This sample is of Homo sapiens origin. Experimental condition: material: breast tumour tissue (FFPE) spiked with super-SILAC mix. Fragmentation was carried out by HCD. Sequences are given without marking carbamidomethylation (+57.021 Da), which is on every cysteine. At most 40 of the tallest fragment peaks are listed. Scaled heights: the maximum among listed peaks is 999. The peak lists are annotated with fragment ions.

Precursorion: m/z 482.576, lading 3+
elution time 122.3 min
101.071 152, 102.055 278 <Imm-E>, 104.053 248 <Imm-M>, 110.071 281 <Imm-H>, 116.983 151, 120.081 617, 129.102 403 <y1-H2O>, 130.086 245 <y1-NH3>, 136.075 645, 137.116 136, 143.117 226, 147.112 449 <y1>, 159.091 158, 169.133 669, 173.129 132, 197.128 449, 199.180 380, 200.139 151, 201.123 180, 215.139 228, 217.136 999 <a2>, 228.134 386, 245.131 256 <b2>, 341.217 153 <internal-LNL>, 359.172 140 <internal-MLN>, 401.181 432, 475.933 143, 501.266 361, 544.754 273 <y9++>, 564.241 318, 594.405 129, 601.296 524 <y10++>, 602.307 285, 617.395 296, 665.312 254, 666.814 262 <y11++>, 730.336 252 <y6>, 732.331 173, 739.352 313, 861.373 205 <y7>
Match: IMLNLMHETTDK
Confidence: near certain, 99%
Modifications: none; Molecular formula: C61H104N16O20S2; Calculated monoisotopic mass: 1444.7054 Da; Intensity explained: 40%; Protein: Anterior gradient protein 3 (AGR3, Q8TD06); Position in protein: 96-107; Organism: Homo sapiens